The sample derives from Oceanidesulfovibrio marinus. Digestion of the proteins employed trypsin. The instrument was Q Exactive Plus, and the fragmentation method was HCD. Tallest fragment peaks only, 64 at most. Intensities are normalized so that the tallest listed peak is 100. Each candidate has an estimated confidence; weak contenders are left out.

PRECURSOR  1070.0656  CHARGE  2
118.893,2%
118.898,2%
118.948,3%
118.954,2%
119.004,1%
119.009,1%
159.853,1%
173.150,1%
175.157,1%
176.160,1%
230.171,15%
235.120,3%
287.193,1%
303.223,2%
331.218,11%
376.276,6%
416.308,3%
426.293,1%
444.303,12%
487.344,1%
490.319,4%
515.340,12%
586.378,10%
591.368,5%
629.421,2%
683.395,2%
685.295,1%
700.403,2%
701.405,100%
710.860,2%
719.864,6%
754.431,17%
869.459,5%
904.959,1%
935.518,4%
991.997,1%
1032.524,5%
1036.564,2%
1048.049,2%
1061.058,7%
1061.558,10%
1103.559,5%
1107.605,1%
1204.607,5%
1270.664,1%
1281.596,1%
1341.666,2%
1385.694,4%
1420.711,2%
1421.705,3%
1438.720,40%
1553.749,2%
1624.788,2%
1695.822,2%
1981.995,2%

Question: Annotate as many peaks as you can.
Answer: [(230.171, "cleaved tag"), (235.120, "internal PH"), (303.223, "a1"), (331.218, "b1"), (376.276, "y1"), (416.308, "a2"), (426.293, "b2-H2O"), (444.303, "b2"), (487.344, "a3"), (490.319, "y2"), (515.340, "b3"), (586.378, "b4"), (591.368, "y3"), (683.395, "b5-H2O"), (685.295, "internal PHTAYD"), (701.405, "b5"), (710.860, "y10-H2O++"), (719.864, "y10++"), (754.431, "y4"), (869.459, "y5"), (904.959, "y14++"), (935.518, "b7"), (1032.524, "y6"), (1036.564, "b8"), (1061.058, "precursor-H2O++"), (1061.558, "precursor-NH3++"), (1103.559, "y7"), (1107.605, "b9"), (1204.607, "y8"), (1270.664, "b10"), (1341.666, "y9"), (1385.694, "b11"), (1420.711, "y10-H2O"), (1421.705, "y10-NH3"), (1438.720, "y10"), (1553.749, "y11"), (1624.788, "y12"), (1695.822, "y13")]

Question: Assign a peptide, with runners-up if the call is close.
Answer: (tmt)-TIAADPHTAYDYTNK(tmt)
Est. probability: 99%

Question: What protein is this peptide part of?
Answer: Malate dehydrogenase (E8L03_13895, A0ABX6NIA6), residues 49 to 63 (other genes whose proteins hold it: 1).

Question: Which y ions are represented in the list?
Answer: y1, y2, y3, y4, y5, y6, y7, y8, y9, y10, y11, y12, y13 and y14.